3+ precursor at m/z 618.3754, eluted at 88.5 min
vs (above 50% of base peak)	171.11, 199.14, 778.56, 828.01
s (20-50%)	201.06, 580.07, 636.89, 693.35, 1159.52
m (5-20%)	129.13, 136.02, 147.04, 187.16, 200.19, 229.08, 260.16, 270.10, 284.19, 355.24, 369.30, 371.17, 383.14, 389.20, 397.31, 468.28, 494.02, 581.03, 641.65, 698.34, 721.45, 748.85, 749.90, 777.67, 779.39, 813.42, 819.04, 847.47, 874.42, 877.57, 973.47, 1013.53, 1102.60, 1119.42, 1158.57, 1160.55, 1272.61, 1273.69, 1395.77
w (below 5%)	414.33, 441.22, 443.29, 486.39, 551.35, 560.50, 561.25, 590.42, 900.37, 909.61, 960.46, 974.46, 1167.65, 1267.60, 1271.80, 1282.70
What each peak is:
y1 +K 147.04
y2 +L 260.16
y3 +E 389.20
y7 874.42
y8 +V 973.47
y9 +E 1102.60
y10 +G 1159.52
y10 2+ 580.07
y11 +L 1272.61
y11 2+ 636.89
y12 2+ +L 693.35
y13 2+ +L 749.90
y14 2+ +G 778.56
y15 2+ +V 828.01
y16 2+ +V 877.57
b2 +VV 199.14
b4 +VG 355.24
b5 +L 468.28
b9 2+ 441.22
y3-H2O 371.17
y15-H2O 2+ 819.04
a2 171.11
a3 270.10
y8 isotope 974.46
y10 isotope 1160.55
y11 isotope 1273.69
Rank 1: VVVGLLLGEVIRTN(+0.98)ELK (95%)
Elemental formula: C84H149N21O25
Measured neutral mass: 1852.104 Da
Residues the ladder does not order: I11-N14

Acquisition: Digest: trypsin. Spectra were acquired by HCD fragmentation; the instrument was Orbitrap Fusion. MS2 resolution: low (0.5 m/z tolerance).